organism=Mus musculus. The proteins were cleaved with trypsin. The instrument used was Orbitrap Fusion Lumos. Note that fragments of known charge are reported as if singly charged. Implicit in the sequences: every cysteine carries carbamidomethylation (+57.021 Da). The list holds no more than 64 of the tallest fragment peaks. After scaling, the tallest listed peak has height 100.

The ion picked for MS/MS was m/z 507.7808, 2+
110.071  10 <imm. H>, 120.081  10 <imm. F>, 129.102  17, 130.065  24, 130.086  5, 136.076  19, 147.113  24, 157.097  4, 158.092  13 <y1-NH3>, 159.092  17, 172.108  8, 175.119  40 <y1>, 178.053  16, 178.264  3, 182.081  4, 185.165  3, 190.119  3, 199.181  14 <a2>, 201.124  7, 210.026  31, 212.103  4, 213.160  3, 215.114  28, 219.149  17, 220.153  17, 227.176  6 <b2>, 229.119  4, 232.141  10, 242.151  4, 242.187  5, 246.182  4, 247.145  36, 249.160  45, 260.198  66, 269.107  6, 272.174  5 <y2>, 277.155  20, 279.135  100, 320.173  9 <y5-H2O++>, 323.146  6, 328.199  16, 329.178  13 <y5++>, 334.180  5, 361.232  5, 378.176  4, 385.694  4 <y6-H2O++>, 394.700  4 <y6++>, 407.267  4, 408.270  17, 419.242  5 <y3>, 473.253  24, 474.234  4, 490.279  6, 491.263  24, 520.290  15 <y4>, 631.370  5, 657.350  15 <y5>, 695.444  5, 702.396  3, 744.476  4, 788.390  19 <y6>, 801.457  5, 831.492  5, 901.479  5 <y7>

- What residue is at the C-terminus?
  R = arginine.

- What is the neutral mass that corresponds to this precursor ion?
  From (m/z − 1.00728) × 2 we get 1013.547 Da.

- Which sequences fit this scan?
  ILMHTFPR (0.99)

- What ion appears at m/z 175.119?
  mz=175.119; ion=y1; description=the last residue (R), charge 1+

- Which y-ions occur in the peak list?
  y1, y2, y3, y4, y5, y6 and y7.

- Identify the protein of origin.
  Nucleolar complex protein 3 homolog (Noc3l, Q8VI84), residues 650 to 657.

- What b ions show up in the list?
  b2.